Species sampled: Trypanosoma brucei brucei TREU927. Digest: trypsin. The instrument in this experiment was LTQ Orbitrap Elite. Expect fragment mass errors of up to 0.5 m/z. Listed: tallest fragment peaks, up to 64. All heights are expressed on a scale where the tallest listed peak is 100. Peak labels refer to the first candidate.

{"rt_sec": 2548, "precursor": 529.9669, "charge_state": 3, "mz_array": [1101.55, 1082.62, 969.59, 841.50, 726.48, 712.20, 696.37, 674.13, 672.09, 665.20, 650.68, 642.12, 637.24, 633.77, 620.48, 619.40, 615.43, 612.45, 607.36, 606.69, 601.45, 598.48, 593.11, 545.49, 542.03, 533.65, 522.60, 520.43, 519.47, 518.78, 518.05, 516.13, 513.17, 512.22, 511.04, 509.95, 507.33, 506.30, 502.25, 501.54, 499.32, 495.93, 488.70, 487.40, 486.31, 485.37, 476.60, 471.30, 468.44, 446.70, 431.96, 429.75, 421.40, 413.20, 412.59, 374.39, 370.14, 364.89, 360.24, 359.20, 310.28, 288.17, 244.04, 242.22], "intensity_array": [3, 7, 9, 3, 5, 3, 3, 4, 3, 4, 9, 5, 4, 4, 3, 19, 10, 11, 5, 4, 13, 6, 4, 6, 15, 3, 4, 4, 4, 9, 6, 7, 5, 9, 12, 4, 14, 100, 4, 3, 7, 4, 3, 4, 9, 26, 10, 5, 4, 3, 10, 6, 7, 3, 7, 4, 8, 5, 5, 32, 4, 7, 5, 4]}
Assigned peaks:
- 288.17: y2 +LR
- 359.20: y3 +A
- 506.30: y4 +F
- 619.40: y5 +L
- 374.39: y6^2+ +Q
- 431.96: y7^2+ +D
- 545.49: y9^2+ +LN
- 242.22: b2 +KL
- 499.32: b4 +QE
- 612.45: b5 +L
- 726.48: b6 +N
- 841.50: b7 +D
- 421.40: b7^2+
- 969.59: b8 +Q
- 485.37: b8^2+
- 1082.62: b9 +L
- 542.03: b9^2+
- 615.43: b10^2+ +F
- 650.68: b11^2+ +A
- 476.60: b8-18^2+ or b8-17^2+
- 360.24: y3 isotope
- 507.33: y4 isotope
- 620.48: y5 isotope
Candidates: {"KLQELNDQLFALR": 0.99}
Mods: none | Chemical formula: C71H118N20O21 | Monoisotopic mass: 1586.8780 Da | Explained intensity: 61% | Bond coverage: 9 of 12 | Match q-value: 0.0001 | Neutral mass: 1586.879 Da